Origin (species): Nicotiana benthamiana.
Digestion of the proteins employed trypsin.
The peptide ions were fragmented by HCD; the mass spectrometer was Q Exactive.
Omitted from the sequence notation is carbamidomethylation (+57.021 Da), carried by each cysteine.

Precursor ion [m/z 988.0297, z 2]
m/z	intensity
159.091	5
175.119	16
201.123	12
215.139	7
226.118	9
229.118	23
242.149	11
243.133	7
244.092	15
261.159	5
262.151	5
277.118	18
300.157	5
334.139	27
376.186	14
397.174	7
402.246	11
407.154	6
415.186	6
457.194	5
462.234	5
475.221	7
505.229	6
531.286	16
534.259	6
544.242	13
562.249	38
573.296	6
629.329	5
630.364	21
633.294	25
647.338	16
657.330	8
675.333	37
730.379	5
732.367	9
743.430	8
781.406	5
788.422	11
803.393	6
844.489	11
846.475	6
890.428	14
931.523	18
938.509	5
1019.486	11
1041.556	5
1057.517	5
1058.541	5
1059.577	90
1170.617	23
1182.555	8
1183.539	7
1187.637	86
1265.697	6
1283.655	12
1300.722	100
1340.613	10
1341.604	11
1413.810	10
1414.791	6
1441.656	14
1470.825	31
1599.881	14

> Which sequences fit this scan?
DLFEGILQAGSTIVENLR
Assignment confidence: firm
Close rivals: none in contention

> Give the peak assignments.
175.119 → y1
201.123 → a2
215.139 → int. TI
229.118 → b2
242.149 → int. LQ
244.092 → int. EN
261.159 → int. LF
277.118 → int. FE
300.157 → int. EGI
334.139 → int. FEG
376.186 → b3
402.246 → y3
505.229 → b4
531.286 → y4
534.259 → a5
544.242 → b5-H2O
562.249 → b5
630.364 → y5
647.338 → a6
657.330 → b6-H2O
675.333 → b6
788.422 → b7
844.489 → y7
931.523 → y8
1041.556 → y10-H2O
1059.577 → y10
1170.617 → y11-NH3
1187.637 → y11
1300.722 → y12
1413.810 → y13
1470.825 → y14
1599.881 → y15